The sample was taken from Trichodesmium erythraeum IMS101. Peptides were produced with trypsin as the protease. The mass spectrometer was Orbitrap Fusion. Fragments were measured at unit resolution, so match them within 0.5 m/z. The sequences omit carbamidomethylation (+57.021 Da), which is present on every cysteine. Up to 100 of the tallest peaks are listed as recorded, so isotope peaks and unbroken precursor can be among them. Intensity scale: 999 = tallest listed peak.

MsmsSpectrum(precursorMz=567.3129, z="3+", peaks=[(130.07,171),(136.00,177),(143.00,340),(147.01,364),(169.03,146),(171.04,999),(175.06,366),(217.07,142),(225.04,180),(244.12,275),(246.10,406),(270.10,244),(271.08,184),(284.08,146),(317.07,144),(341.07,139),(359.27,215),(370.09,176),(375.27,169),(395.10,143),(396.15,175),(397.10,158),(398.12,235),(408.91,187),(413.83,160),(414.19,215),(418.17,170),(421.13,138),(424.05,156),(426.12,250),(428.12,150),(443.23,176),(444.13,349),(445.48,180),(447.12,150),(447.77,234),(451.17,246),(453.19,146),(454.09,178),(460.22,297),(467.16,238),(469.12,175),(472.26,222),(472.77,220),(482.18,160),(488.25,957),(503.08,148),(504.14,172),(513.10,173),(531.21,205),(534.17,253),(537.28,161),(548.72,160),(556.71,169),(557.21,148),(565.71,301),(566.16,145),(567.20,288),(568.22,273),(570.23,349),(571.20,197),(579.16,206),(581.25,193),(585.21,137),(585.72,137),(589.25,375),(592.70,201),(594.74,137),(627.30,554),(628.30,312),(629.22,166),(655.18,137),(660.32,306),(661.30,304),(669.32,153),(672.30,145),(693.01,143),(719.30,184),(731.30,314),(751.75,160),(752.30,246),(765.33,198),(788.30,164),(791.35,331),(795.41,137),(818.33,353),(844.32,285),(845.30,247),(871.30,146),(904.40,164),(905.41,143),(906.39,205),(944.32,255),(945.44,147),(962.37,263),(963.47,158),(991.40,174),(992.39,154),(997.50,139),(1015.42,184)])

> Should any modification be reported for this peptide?
No modification to report.

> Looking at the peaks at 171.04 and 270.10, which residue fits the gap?
The spacing comes out at 99.06. That corresponds to valine (V), residue mass 99.07.

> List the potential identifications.
VAVVGSGPAGSSAAETLVK (confident)

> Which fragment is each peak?
143.00  a2
147.01  y1
171.04  b2
246.10  y2
270.10  b3
359.27  y3
426.12  b5
443.23  y4-NH3
453.19  y9 2+
460.22  y4
570.23  b7
589.25  y5
660.32  y6
731.30  y7
765.33  y17 2+
795.41  b10
818.33  y8
962.37  y10
963.47  y10 M+1

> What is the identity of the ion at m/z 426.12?
For m/z 426.12, the assignment is b5: the first 5 residues (VAVVG), charge 1+.

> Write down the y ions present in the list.
y1, y2, y3, y4, y5, y6, y7, y8, y9, y10 and y17.

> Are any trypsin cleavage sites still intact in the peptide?
None.